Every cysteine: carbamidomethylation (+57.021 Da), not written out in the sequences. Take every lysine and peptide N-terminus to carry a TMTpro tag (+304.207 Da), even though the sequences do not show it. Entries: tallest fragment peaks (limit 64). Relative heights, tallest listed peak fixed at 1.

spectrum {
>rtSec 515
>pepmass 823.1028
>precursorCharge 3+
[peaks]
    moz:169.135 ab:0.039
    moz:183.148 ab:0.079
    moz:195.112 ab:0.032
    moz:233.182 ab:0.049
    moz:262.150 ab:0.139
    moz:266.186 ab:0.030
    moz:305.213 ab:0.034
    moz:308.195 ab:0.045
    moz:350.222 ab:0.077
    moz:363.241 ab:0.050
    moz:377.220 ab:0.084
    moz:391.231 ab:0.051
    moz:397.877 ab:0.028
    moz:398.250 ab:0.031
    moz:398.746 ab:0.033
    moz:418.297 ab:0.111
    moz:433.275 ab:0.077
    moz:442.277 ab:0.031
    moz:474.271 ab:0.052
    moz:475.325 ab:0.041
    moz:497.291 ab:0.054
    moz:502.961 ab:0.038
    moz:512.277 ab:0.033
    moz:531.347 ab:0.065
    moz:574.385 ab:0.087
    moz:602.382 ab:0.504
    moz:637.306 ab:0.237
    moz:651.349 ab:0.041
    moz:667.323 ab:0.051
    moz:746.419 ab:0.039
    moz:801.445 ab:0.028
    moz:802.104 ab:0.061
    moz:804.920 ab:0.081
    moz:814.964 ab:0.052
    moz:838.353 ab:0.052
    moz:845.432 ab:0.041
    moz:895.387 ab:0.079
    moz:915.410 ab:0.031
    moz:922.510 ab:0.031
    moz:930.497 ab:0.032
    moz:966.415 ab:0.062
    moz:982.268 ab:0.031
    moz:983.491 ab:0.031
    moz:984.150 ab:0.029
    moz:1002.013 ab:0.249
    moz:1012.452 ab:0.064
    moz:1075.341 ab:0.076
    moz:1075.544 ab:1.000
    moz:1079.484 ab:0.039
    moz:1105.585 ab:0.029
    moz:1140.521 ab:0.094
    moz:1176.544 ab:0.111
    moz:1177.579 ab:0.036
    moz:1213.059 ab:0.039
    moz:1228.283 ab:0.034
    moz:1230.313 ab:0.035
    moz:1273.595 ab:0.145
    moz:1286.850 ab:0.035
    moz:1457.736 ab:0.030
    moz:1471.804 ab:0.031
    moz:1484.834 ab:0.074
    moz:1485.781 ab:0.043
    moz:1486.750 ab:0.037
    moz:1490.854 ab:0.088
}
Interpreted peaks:
y2 262.150
cleaved tag 305.213
PPL internal 308.195
PPPV internal 391.231
b1 418.297
b2 531.347
a3 574.385
b3 602.382
y13++ 637.306
y8 838.353
y9 895.387
y10 966.415
y11 1079.484
y12 1176.544
y13 1273.595
Leading candidate: LP(+15.99)APPPVTTPPLAGGSSTEDSR - 0.40; or another sequence or form - 0.60
Precursor neutral mass: 2466.287 Da

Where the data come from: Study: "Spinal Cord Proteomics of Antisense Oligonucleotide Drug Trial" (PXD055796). Organism of origin: Homo sapiens. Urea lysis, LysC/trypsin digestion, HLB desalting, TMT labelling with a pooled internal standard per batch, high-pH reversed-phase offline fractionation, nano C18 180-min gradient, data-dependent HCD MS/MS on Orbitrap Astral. Sample conditions: run type: fraction series; material: spinal cord tissue; extract: high-pH reversed-phase peptide fraction; fraction: 86. The protease used was trypsin. Instrument: Orbitrap Astral, HCD.